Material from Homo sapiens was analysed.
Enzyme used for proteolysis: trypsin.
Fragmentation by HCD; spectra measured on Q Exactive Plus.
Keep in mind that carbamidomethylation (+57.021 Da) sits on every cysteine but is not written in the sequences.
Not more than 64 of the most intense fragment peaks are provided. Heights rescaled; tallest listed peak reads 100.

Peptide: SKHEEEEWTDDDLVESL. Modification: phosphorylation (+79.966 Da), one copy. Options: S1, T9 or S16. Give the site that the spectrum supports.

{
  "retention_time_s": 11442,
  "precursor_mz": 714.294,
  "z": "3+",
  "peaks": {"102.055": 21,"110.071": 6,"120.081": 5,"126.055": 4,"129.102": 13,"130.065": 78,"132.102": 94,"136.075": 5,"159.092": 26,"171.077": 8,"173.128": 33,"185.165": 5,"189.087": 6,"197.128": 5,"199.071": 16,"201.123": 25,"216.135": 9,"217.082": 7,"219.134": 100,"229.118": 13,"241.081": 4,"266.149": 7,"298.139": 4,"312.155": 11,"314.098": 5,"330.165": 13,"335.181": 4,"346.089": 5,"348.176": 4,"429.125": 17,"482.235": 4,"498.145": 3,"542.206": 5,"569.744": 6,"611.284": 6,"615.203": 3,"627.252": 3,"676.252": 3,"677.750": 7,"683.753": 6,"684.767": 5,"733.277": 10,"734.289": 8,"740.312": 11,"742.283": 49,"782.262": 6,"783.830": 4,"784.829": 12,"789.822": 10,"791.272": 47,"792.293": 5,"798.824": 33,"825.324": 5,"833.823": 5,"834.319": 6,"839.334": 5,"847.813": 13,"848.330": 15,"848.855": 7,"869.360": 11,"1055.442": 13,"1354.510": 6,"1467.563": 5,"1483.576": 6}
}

Modification site T9, peptide SKHEEEEWT(ph)DDDLVESL. When tested against y2 at 219.134, b12 2+ at 791.272 and b13 2+ at 847.813, the placement at T9 holds and the placement at S16 does not. The ions b2 at 216.135, b7 at 869.360 and b8 at 1055.442 fit T9 and not S1.

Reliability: very strong, 99%
Peak identities:
102.055	immonium E
110.071	immonium H
132.102	y1
159.092	immonium W
189.087	internal ES-CO
199.071	internal ES-H2O
201.123	y2-H2O
216.135	b2
217.082	internal ES
219.134	y2
229.118	internal DL
330.165	y3-H2O
335.181	b3-H2O
346.089	internal DDD
348.176	y3
482.235	b4
569.744	b9-H3PO4 2+
611.284	b5
627.252	b10-H3PO4 2+
684.767	b11-H3PO4 2+
742.283	b12-H3PO4 2+
782.262	b12-H2O 2+
791.272	b12 2+
798.824	b13-H3PO4 2+
847.813	b13 2+
869.360	b7
1055.442	b8